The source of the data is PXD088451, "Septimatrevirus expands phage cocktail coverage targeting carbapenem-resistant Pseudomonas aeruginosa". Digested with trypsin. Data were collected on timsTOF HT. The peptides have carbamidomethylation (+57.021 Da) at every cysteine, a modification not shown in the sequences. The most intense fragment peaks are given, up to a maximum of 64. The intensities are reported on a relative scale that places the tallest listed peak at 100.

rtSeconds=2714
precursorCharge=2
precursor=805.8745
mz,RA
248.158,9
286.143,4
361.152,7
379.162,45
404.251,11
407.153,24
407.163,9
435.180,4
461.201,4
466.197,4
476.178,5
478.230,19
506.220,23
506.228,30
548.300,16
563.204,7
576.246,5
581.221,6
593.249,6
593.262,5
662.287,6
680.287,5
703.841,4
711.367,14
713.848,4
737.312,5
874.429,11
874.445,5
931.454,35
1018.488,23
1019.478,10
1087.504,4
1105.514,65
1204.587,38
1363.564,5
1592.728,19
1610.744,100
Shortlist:
1. ADGYVSSGYYGSGVTK (confident, 99%)
Modified residues: none
Molecular formula: C71H103N17O26
Monoisotopic mass: 1609.7260 Da
Mass error: +5.2 ppm
Matched intensity: 63%
Backbone bonds with an ion: 9 of 15
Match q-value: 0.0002
Precursor neutral mass: 1609.734 Da
Order not shown by the fragments: A1-Y4, G11-S12, G13-V14, T15-K16
Explained peaks:
ion	m/z
y2	248.158
a4	379.162
y4	404.251
b4	407.153
a5	478.230
b5	506.228
y6	548.300
b6	593.262
b7-H2O	662.287
b7	680.287
y14-H2O++	703.841
y7	711.367
b8	737.312
y8	874.429
y9	931.454
y10	1018.488
y11-H2O	1087.504
y11	1105.514
y12	1204.587
b14	1363.564